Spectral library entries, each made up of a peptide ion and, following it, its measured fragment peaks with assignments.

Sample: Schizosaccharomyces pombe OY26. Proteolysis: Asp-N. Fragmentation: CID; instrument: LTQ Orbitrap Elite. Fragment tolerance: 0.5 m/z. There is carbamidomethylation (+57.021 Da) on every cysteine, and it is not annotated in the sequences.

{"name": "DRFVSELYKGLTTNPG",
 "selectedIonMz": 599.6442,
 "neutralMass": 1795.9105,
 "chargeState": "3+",
 "data": [[173.07, 56, "y2"], [287.18, 13], [469.49, 11], [489.25, 14], [518.24, 11], [530.69, 13], [543.42, 12], [545.47, 11], [553.82, 14], [556.10, 30], [560.16, 22], [563.13, 13], [569.00, 22], [570.55, 17], [573.58, 15], [615.60, 26], [619.28, 19], [630.20, 12], [636.87, 16], [638.14, 44], [640.69, 14], [642.22, 13], [642.99, 19], [650.26, 14], [653.37, 15], [655.10, 76, "b11^2"], [656.27, 14], [657.51, 12], [658.54, 13], [659.54, 19], [660.87, 22], [663.00, 14], [665.86, 12], [674.29, 17], [684.44, 14], [691.67, 15], [697.06, 11], [700.12, 72], [705.61, 55, "b12^2"], [723.67, 40], [734.30, 31, "b6"], [735.44, 12, "b6+i"], [738.34, 18], [747.22, 48], [755.71, 35], [756.39, 83, "b13^2"], [764.95, 18], [769.23, 15], [772.78, 11], [781.69, 21], [782.52, 16], [786.60, 40], [790.36, 25], [791.06, 47], [794.91, 14], [795.60, 117], [804.00, 44, "b14-H2O^2"], [804.89, 194, "b14-NH3^2"], [812.78, 268], [813.42, 999, "b14^2"], [847.57, 24, "b7"], [848.57, 13, "b7+i"], [1010.54, 59, "b8"], [1011.57, 23, "b8+i"]]}
Est. probability: 0.99

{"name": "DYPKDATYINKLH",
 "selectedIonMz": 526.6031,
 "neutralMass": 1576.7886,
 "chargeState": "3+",
 "data": [[251.05, 246, "a2 or y2-H2O"], [338.30, 53], [356.25, 75], [394.51, 92, "y6^2"], [434.06, 241, "y11^3"], [469.48, 60], [476.64, 56], [478.04, 52], [482.12, 62], [485.39, 60], [486.60, 90], [488.12, 78], [488.75, 311, "y12^3"], [492.25, 67], [493.45, 128], [494.27, 129, "y4-NH3"], [495.42, 94], [497.21, 64], [498.17, 59], [499.33, 348], [501.00, 58], [552.88, 70], [557.14, 67], [563.18, 58], [570.27, 51], [572.68, 84], [576.33, 69], [577.46, 85], [581.35, 83], [583.02, 73], [584.20, 69], [585.18, 76], [588.20, 67], [589.02, 66], [590.82, 63], [591.83, 72], [592.77, 105], [595.97, 105], [597.66, 66], [599.37, 74], [600.85, 53], [601.97, 160, "y10^2"], [606.35, 77], [607.59, 68], [609.23, 78], [613.16, 72], [619.90, 249], [621.32, 119], [623.55, 225], [624.31, 303, "y5"], [625.39, 85, "y5+i"], [628.11, 192], [630.43, 82], [636.26, 65], [641.67, 121], [650.71, 999, "y11^2"], [654.56, 56], [658.00, 264], [659.12, 52], [676.39, 77], [703.09, 60], [712.16, 96, "b12^2"], [787.46, 68, "y6"], [791.47, 56, "b7"]]}
Est. probability: 0.99

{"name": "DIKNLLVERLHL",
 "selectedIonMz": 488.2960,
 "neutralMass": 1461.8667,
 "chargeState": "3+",
 "data": [[201.05, 102, "a2"], [228.98, 25, "b2"], [251.27, 14], [269.18, 26, "y2"], [304.19, 19], [318.38, 21], [326.91, 18], [335.29, 20], [341.22, 31], [356.21, 15], [360.74, 14], [383.86, 62, "y6^2"], [397.06, 34], [406.60, 97], [412.23, 53], [413.01, 36], [429.58, 14], [435.60, 114], [439.04, 37], [440.28, 49, "y7^2"], [443.93, 15], [444.64, 169, "b11^3"], [450.19, 999, "y11^3"], [453.27, 26, "b4-H2O"], [454.17, 17], [462.19, 12], [497.11, 17], [501.54, 17], [529.36, 12], [538.26, 40, "y4"], [539.19, 15, "y4+i"], [540.39, 24], [541.59, 32], [544.00, 17], [545.15, 18], [552.46, 71], [554.02, 368, "y9^2"], [561.42, 29], [567.26, 14], [583.55, 17], [584.21, 101, "b5"], [585.27, 20, "b5+i"], [586.49, 12], [595.33, 16], [598.05, 80, "b10^2"], [607.46, 21], [609.32, 141, "y10-NH3^2 or y10-H2O^2"], [618.08, 656, "y10^2"], [623.06, 19], [635.53, 12], [652.24, 17], [653.05, 73], [657.96, 46], [666.42, 227, "b11^2"], [667.27, 143], [668.38, 47], [675.80, 61], [697.44, 39, "b6"], [698.41, 13, "b6+i"], [725.51, 14], [766.42, 126, "y6"], [767.45, 45, "y6+i"], [768.51, 14], [879.44, 18]]}
Est. probability: 0.99

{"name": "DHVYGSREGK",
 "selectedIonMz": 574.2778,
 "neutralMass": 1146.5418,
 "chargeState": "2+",
 "data": [[207.15, 61], [235.18, 96], [236.19, 122], [253.01, 515, "b2"], [253.96, 78], [334.10, 220, "b3-H2O"], [352.27, 536, "b3"], [353.37, 95, "b3+i"], [428.25, 68], [441.46, 85], [443.00, 111], [444.11, 112], [445.16, 168], [446.16, 102], [458.61, 75], [459.37, 90], [460.10, 278], [460.92, 218], [461.77, 145], [463.02, 296], [465.30, 91], [466.21, 66], [477.98, 64], [479.94, 126], [481.16, 293], [485.31, 80], [489.34, 61, "y4"], [492.15, 61], [492.86, 99], [493.84, 82], [497.97, 92], [499.07, 70], [501.22, 95], [505.27, 103], [507.40, 72], [508.71, 134], [510.10, 99], [510.88, 131], [515.39, 112], [516.50, 365], [517.13, 999, "y9^2"], [521.32, 69], [526.06, 100], [526.80, 134], [527.78, 88], [528.81, 64], [529.67, 204], [530.60, 65], [534.93, 96], [537.42, 96], [538.31, 115], [539.34, 99], [543.46, 155], [547.06, 94], [547.85, 118], [633.33, 307, "y6"], [634.33, 136, "y6+i"], [668.43, 115], [767.55, 80], [778.59, 117], [796.33, 846, "y7"], [797.52, 338, "y7+i"], [895.39, 484, "y8"], [896.59, 261]]}
Est. probability: 0.99

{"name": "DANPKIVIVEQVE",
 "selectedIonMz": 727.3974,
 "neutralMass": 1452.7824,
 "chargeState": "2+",
 "data": [[240.01, 82], [247.12, 72, "y2"], [258.05, 88], [339.13, 72], [357.14, 153, "y3-H2O"], [375.17, 66, "y3"], [456.16, 80], [475.82, 146, "b9^2"], [504.21, 124, "y4"], [511.27, 48], [531.51, 46], [540.29, 482, "b10^2"], [540.95, 64], [548.80, 58], [551.44, 92], [552.42, 48], [569.36, 103], [590.38, 56], [595.75, 56], [603.36, 126, "y5"], [604.37, 712, "b11^2"], [605.06, 47], [631.06, 91], [634.62, 53, "y11^2"], [639.24, 42, "b6"], [639.91, 162], [642.25, 50], [645.53, 205], [650.62, 132], [653.90, 999, "b12^2"], [654.57, 61], [661.81, 46], [665.67, 83], [672.37, 58], [684.61, 93], [688.96, 71], [695.67, 84], [698.30, 44, "y6-H2O"], [701.34, 58], [738.45, 169, "b7"], [763.16, 50], [764.40, 143], [766.74, 45], [792.91, 45], [802.53, 55], [806.20, 63], [810.26, 47], [815.47, 46, "y7"], [819.57, 56], [835.07, 83], [841.72, 46], [848.55, 53], [851.48, 560, "b8"], [852.51, 109, "b8+i"], [881.69, 101], [890.48, 124], [903.45, 43], [907.53, 99], [912.63, 88], [950.59, 860, "b9"], [951.60, 110, "b9+i"], [1079.68, 190, "b10"], [1207.67, 313, "b11"], [1208.72, 56, "b11+i"]]}
Est. probability: 0.99

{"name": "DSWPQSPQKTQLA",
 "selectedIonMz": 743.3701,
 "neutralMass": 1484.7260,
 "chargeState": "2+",
 "data": [[313.16, 125, "y3-H2O"], [371.13, 134, "b3-H2O"], [538.25, 114], [541.13, 220], [549.49, 514, "y10^2"], [560.30, 84, "y5"], [562.48, 148], [597.99, 79], [625.16, 162], [633.31, 263], [634.06, 166], [642.11, 82], [642.73, 489, "y11^2 or b11^2"], [666.39, 302], [667.63, 209], [670.56, 94], [671.49, 93], [672.68, 81], [676.05, 282], [677.34, 82], [681.25, 318], [685.10, 240], [688.45, 78, "y6"], [690.22, 999], [694.10, 136], [695.45, 115], [696.57, 129], [697.45, 81], [699.10, 959, "b12^2"], [701.35, 121, "b6"], [704.51, 129], [706.07, 115], [707.48, 129], [710.55, 102], [712.49, 139], [713.31, 130], [714.49, 78], [716.29, 968], [771.35, 93], [785.46, 291, "y7"], [786.49, 85, "y7+i"], [798.74, 108], [803.03, 255], [826.08, 106], [829.45, 84], [830.63, 223], [835.55, 543], [837.44, 94], [846.45, 89], [852.09, 92], [857.79, 155], [863.14, 84], [867.49, 213], [871.08, 167], [872.49, 208, "y8"], [880.70, 80], [895.84, 141], [899.41, 134], [942.24, 141], [947.12, 78], [1097.59, 163, "y10"], [1098.67, 98, "y10+i"], [1155.50, 95, "b10"], [1283.63, 138, "y11 or b11"]]}
Est. probability: 0.99